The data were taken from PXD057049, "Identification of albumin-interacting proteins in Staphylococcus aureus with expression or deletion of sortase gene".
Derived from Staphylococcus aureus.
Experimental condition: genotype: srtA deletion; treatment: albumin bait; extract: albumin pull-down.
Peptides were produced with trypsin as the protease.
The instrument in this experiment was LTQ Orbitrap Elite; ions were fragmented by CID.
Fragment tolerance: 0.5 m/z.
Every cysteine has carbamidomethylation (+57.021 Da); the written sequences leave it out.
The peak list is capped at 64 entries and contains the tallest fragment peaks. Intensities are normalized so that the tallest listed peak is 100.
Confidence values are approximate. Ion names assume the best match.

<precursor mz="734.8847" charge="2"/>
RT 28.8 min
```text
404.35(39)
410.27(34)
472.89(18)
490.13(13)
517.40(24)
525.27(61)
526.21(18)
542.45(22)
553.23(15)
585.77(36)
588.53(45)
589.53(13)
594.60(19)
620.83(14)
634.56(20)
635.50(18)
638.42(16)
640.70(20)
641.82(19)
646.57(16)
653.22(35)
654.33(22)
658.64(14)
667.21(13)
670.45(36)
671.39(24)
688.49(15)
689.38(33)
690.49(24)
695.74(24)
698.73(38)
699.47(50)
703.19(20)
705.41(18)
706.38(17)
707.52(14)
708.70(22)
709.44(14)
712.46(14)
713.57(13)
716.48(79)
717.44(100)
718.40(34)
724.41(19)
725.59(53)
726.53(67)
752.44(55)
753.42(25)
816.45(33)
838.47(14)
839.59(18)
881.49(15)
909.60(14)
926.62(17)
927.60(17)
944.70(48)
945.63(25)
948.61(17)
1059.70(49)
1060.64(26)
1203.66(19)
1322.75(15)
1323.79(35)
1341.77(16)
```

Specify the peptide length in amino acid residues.
Residue count: 13.

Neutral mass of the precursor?
The calculation (m/z − 1.00728) × 2 returns 1467.755 Da.

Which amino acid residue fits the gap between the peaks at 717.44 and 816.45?
The separation is 99.01, consistent with valine (V) at residue mass 99.07.

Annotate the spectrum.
[(717.44, "y6"), (525.27, "b5"), (752.44, "b7"), (1059.70, "y9"), (944.70, "y8"), (588.53, "y5"), (404.35, "y3"), (653.22, "b6"), (410.27, "b4"), (718.40, "y6 iso1"), (816.45, "y7"), (1060.64, "y9 iso1"), (753.42, "b7 iso1"), (945.63, "y8 iso1"), (517.40, "y4"), (724.41, "a7"), (594.60, "y10^2+"), (526.21, "b5 iso1"), (472.89, "y8^2+"), (927.60, "y8-NH3"), (926.62, "y8-H2O"), (1322.75, "b12"), (881.49, "b8"), (589.53, "y5 iso1")]

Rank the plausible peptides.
{"[Gln->pyro-Glu]-QGLQDQVEALKEK": "high, 99%"}

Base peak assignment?
m/z 717.44 is labelled y6, which refers to the last 6 residues (EALKEK), charge 1+.